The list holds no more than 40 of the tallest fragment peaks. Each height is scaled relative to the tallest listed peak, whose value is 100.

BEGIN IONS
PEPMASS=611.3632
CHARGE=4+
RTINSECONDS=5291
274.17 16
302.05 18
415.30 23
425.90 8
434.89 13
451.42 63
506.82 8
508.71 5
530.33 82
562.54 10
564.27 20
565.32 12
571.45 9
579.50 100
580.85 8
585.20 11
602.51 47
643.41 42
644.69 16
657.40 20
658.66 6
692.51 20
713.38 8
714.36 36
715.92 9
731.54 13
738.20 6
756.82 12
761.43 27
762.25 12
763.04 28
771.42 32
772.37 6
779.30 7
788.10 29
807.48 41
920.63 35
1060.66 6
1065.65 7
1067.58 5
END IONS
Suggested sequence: (tmtpro)-ILLSHFNWDK(tmtpro)EK(tmtpro)
Chance of being right: 99%
Chemical formula: C96[13C]21H183N21[15N]6O28
Calculated mass: 2441.4253 Da
Precursor mass error: -0.6 ppm
Intensity explained: 27%
Cleavages seen: 8 of 11
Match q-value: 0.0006
Protein: E3 ubiquitin-protein ligase ARIH1 (Arih1, Q9Z1K5)
Position in protein: 131-142
Assigned peaks: 434.89 -> b5 2+, 451.42 -> y1, 506.82 -> y3 2+, 508.71 -> b6 2+, 562.54 -> y2-H2O, 571.45 -> y8 3+, 644.69 -> b3, 657.40 -> y5 2+, 658.66 -> b8 2+, 714.36 -> y6 2+, 715.92 -> b9 2+, 731.54 -> b4, 788.10 -> y7 2+

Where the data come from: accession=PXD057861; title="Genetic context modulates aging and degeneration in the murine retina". Sample species: Mus musculus. Half retinas extracted in methanol:acetonitrile:water, protein pellets resolubilized, reduced, alkylated, trypsin digested, C18 cleaned, TMTpro 16-plex labelled with pooled carrier; nanoLC 180 min on Orbitrap Eclipse with FAIMS, SPS MS3 real-time search, positive mode. Conditions of this sample: material: retina; mixed conditions: nine mouse strains at 4, 12 and 18 months, both sexes, plus pooled carrier channel. enzyme=trypsin. For these measurements the instrument was Orbitrap Eclipse and fragmentation was done by CID. Fragments were measured at unit resolution, so match them within 0.5 m/z.